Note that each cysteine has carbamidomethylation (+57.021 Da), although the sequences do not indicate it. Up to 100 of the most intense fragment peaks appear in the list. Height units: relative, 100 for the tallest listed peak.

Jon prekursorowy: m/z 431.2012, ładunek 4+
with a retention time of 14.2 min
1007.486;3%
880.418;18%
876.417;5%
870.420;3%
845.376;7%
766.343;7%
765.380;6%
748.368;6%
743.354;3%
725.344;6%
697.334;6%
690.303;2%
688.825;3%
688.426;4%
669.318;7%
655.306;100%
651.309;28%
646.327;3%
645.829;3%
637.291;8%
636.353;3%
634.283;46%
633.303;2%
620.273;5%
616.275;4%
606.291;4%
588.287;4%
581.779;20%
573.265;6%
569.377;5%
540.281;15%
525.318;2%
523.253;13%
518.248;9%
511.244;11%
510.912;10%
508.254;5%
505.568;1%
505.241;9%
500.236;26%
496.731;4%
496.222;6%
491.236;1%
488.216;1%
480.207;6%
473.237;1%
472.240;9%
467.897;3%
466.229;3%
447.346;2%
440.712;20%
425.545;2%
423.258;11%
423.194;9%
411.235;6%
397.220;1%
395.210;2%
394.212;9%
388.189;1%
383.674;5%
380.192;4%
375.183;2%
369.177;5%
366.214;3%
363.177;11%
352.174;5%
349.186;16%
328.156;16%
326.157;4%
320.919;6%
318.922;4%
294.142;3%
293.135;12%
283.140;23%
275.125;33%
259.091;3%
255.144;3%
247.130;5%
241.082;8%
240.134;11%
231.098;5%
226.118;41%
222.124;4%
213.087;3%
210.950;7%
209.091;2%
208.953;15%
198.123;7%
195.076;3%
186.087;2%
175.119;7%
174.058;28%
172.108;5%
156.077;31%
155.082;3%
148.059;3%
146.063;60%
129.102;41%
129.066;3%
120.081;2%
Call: (ac)-MEEKPGQPQPQHHH
Estimated probability: 0.99
PTMs: acetylation on the N-terminus | Chemical formula: C73H108N24O23S | Calculated monoisotopic mass: 1720.7740 Da | Mass error: +1.0 ppm | Share of listed intensity explained: 46% | Protein's organism: Homo sapiens | Measured neutral mass: 1720.776 Da | Stretches of unproven order: P5-Q7, P8-Q9, P10-H12
Annotated peaks: 146.063 = a1 | 156.077 = y1 | 174.058 = b1 | 275.125 = y2-H2O | 283.140 = int. PGQ | 293.135 = y2 | 294.142 = y7(3+) | 328.156 = y5(2+) | 363.177 = int. PQH | 380.192 = int. PGQP | 383.674 = y6-NH3(2+) | 388.189 = y10(3+) | 411.235 = int. KPGQ | 440.712 = y7(2+) | 491.236 = int. QPQH | 500.236 = int. PQHH | 508.254 = int. PGQPQ | 573.265 = y10-NH3(2+) | 581.779 = y10(2+) | 588.287 = int. PQPQH | 645.829 = y11(2+) | 646.327 = y11(2+)+i | 655.306 = y5 | 725.344 = int. PQPQHH | 766.343 = y6-NH3 | 880.418 = y7

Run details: The sample was taken from Homo sapiens. Peptide fragmentation: HCD.